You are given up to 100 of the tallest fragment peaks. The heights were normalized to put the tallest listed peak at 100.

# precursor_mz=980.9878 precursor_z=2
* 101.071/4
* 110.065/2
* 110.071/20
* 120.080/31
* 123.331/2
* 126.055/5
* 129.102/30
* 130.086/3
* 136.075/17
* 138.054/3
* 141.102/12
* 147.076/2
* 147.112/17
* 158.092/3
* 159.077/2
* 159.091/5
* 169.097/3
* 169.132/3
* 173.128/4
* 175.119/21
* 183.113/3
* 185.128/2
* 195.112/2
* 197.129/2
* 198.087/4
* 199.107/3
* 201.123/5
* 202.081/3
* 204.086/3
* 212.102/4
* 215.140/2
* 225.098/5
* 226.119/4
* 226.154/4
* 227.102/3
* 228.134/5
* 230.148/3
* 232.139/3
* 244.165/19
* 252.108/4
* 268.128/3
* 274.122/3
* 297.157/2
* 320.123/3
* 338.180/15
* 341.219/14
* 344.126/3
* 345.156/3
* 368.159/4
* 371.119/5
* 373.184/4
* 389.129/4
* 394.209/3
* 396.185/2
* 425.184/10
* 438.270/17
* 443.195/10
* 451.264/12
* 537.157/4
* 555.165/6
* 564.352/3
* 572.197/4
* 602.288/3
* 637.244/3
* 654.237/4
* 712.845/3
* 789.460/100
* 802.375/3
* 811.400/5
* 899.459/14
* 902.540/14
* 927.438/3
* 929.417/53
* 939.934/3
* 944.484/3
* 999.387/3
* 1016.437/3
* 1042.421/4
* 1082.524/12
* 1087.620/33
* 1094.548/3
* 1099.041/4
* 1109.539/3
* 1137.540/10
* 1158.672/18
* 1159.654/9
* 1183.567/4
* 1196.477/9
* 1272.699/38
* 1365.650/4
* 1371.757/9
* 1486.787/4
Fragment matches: 175.119 y1 +R, 338.180 y2 +Y, 451.264 y3 +L, 564.352 y4 +L, 789.460 y6 +PQ, 902.540 y7 +I, 1087.620 y9 +GQ, 1158.672 y10 +A, 1272.699 y11 +N, 1371.757 y12 +V, 1486.787 y13 +D, 202.081 b2 +SN, 158.092 y1-NH3, 572.197 b6-H2O, 389.129 int N(+0.98)GTD, 101.071 Q immonium, 136.075 Y immonium
Sequence: SNN(+0.98)GTDVNAGQIPQLLYR 95%
Modifications: deamidation on N3
Molecular formula: C83H133N25O30
Calculated mass: 1959.9650 Da
Precursor mass error: -2.0 ppm
Explained intensity: 38%
Species: Homo sapiens
Neutral mass: 1959.961 Da

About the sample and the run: Species: Homo sapiens. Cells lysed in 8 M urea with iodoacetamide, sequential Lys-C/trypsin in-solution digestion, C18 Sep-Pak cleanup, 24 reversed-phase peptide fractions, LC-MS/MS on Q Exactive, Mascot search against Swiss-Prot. Conditions of this sample: run type: fraction series; strain: HCCLM3; material: cells; health: hepatocellular carcinoma; method: Q Exactive, data-dependent LC-MS/MS. Frag. method: HCD.